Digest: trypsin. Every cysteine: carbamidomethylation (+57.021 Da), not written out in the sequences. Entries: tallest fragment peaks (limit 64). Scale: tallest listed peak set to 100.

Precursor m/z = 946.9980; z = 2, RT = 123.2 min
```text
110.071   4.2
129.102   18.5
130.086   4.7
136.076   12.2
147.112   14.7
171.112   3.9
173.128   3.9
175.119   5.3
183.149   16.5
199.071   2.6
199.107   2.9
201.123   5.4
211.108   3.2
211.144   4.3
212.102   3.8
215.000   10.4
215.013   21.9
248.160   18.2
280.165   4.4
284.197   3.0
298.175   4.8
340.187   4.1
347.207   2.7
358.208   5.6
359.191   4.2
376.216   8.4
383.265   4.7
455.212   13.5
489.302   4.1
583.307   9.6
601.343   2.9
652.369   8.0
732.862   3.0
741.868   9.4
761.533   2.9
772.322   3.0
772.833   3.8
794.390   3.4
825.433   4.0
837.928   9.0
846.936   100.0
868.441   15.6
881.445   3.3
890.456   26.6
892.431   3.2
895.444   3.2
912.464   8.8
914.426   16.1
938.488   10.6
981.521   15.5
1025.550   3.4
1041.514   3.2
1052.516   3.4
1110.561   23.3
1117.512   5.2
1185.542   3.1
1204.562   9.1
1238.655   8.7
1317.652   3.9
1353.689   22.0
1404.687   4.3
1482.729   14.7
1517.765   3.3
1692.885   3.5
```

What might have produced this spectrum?
ISPIEDKEISDYLKN(+0.98)K
Probability correct: 95%

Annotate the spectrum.
| m/z | ion |
|---|---|
| 129.102 | y1-H2O |
| 130.086 | y1-NH3 |
| 136.076 | imm. Y |
| 147.112 | y1 |
| 173.128 | a2 |
| 183.149 | int. PI-CO |
| 201.123 | b2 |
| 211.144 | int. PI |
| 280.165 | b3-H2O |
| 298.175 | b3 |
| 340.187 | int. PIE |
| 455.212 | int. PIED |
| 583.307 | int. PIEDK |
| 732.862 | y12-H2O++ |
| 741.868 | y12++ |
| 837.928 | y14-H2O++ |
| 846.936 | y14++ |
| 868.441 | y7 |
| 881.445 | y15-H2O++ |
| 890.456 | y15++ |
| 895.444 | b8-NH3 |
| 912.464 | b8 |
| 938.488 | precursor-NH3++ |
| 981.521 | y8 |
| 1025.550 | b9 |
| 1110.561 | y9 |
| 1238.655 | y10 |
| 1353.689 | y11 |
| 1482.729 | y12 |

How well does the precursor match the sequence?
Theoretical m/z = 946.9962, thus error = +1.9 ppm.

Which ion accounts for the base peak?
It is y14++ at m/z 846.936: the last 14 residues (PIEDKEISDYLKNK), charge 2+.

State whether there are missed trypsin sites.
2; cleavage was missed after K7 and K14.